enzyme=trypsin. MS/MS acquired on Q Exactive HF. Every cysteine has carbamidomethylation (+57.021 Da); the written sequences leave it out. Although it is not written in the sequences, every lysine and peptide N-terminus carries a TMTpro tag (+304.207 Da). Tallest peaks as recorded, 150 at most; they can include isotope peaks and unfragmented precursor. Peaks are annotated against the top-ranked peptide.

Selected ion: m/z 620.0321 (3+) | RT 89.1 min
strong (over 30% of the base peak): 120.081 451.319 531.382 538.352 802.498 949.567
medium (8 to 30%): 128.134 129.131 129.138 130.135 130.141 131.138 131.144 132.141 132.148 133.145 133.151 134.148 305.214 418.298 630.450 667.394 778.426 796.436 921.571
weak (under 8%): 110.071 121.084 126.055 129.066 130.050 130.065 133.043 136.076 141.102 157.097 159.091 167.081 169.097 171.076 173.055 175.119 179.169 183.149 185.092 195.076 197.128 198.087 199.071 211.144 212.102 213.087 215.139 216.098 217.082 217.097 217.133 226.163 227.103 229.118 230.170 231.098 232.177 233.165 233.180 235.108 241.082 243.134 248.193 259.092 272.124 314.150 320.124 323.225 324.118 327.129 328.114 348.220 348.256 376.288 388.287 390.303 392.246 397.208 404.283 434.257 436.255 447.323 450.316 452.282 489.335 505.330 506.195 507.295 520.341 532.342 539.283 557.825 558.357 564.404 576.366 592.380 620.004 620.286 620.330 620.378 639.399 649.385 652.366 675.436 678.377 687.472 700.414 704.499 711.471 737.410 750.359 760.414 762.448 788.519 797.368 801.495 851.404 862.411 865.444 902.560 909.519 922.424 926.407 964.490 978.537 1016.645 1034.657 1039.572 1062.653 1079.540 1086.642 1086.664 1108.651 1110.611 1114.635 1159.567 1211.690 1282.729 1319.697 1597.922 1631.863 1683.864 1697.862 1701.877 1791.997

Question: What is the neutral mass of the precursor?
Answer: 1857.074 Da, the result of (m/z minus 1.00728) times 3.

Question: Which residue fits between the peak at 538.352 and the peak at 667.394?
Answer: Gap of 129.042 observed, consistent with residue mass 129.043 for glutamate (E).

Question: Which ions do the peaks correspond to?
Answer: y1 +K 451.319, y1²⁺ 226.163, y2 +S 538.352, y3 +E 667.394, y4 +E 796.436, y5 +I 909.519, b1 +L 418.298, b2 +L 531.382, b3 +V 630.450, b4 +G 687.472, b5 +D 802.498, b6 +F 949.567, b7 +I 1062.653, y2-H2O 520.341, y3-H2O 649.385, y4-H2O 778.426, y6-NH3 1039.572, a1 390.303, a6 921.571, a7 1034.657, int VG 157.097, int GD 173.055, int ES-H2O 199.071, int IE-CO 215.139, int ES 217.082, int EE-CO 231.098, int EE-H2O 241.082, int IE 243.134, int EE 259.092, int VGD 272.124, int GDF 320.124, immonium F 120.081, tag ion 305.214, reporter 128.134, reporter 129.131, reporter 129.138, reporter 130.135, reporter 130.141, reporter 131.138, reporter 131.144, reporter 132.141, reporter 132.148, reporter 133.145, reporter 133.151, reporter 134.148, immonium F isotope 121.084

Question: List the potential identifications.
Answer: LLVGDFIEESK
Match probability: 99%
Close rivals: none in contention

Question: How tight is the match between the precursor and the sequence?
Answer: The mass error is 0.0 ppm, as the calculated m/z is 620.0321.